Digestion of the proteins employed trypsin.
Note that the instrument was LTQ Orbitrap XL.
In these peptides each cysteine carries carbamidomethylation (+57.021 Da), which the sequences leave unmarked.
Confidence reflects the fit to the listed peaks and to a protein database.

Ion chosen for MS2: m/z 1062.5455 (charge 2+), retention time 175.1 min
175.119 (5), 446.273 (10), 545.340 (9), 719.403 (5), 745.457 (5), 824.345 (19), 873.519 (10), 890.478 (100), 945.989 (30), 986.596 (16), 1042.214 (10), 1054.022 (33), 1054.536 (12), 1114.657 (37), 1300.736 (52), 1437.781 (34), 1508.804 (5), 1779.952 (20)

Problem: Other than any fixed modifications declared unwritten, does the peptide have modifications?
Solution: The answer is no.

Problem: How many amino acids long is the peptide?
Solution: Number of residues: 19.

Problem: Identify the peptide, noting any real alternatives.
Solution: SEQPSSAHWQLQSIVTGLR (high)

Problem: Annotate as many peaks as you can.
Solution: 175.119 is y1 +R; 446.273 is y4 +TGL; 545.340 is y5 +V; 745.457 is y7 +SI; 873.519 is y8 +Q; 986.596 is y9 +L; 1114.657 is y10 +Q; 1300.736 is y11 +W; 1437.781 is y12 +H; 719.403 is y12++; 1779.952 is y16; 890.478 is y16++; 824.345 is b8; 945.989 is y17-NH3++; 1054.022 is precursor-NH3++

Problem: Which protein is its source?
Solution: serine O-acetyltransferase (PP_0228, Q88RA5), residues 2 to 20.

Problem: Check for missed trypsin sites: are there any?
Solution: None present.

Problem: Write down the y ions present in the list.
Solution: y1, y4, y5, y7, y8, y9, y10, y11, y12 and y16.

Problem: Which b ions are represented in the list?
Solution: b8.